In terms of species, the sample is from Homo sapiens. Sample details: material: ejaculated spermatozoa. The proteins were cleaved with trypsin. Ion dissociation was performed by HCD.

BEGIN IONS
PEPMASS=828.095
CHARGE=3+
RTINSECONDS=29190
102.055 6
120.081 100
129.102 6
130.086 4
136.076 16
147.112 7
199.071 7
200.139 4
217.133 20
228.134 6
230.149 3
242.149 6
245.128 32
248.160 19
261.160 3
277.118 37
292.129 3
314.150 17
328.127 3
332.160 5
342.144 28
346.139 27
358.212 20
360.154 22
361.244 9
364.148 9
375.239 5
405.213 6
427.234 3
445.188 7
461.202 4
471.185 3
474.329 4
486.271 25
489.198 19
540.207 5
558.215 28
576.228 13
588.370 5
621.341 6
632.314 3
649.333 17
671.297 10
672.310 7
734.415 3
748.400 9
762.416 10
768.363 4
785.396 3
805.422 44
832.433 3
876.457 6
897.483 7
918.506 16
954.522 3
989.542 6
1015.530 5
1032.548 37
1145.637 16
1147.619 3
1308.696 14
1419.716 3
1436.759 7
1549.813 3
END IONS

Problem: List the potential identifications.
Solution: [Gln->pyro-Glu]-QTFESLPFLQYINLGC[Carbamidomethyl]NLITK - 99%

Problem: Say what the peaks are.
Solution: 147.112 y1 | 248.160 y2 | 361.244 y3 | 474.329 y4 | 588.370 y5 | 748.400 y6 | 805.422 y7 | 918.506 y8 | 1032.548 y9 | 1145.637 y10 | 1308.696 y11 | 1436.759 y12 | 897.483 y15²⁺ | 360.154 b3 | 489.198 b4 | 576.228 b5 | 129.102 y1-H2O | 130.086 y1-NH3 | 230.149 y2-H2O | 1015.530 y9-NH3 | 1419.716 y12-NH3 | 342.144 b3-H2O | 471.185 b4-H2O | 558.215 b5-H2O | 671.297 b6-H2O | 332.160 a3 | 461.202 a4 | 200.139 int. IN-CO | 217.133 int. PF-CO | 228.134 int. IN | 242.149 int. LQ | 245.128 int. PF | 261.160 int. FL | 277.118 int. FE | 292.129 int. QY | 346.139 int. FES-H2O | 358.212 int. LPF | 364.148 int. FES | 405.213 int. LQY | 445.188 int. NLGC[Carbamidomethyl] | 486.271 int. PFLQ | 649.333 int. PFLQY | 762.416 int. PFLQYI | 102.055 imm. E | 120.081 imm. F | 136.076 imm. Y

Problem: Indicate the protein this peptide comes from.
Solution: Leucine-rich repeat-containing protein 37B (LRRC37B, Q96QE4), residues 621 to 641.

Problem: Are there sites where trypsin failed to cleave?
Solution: No.

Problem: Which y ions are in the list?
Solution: y1, y2, y3, y4, y5, y6, y7, y8, y9, y10, y11, y12 and y15.

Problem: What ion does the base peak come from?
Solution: m/z 120.081 = imm. F; the immonium ion of phenylalanine.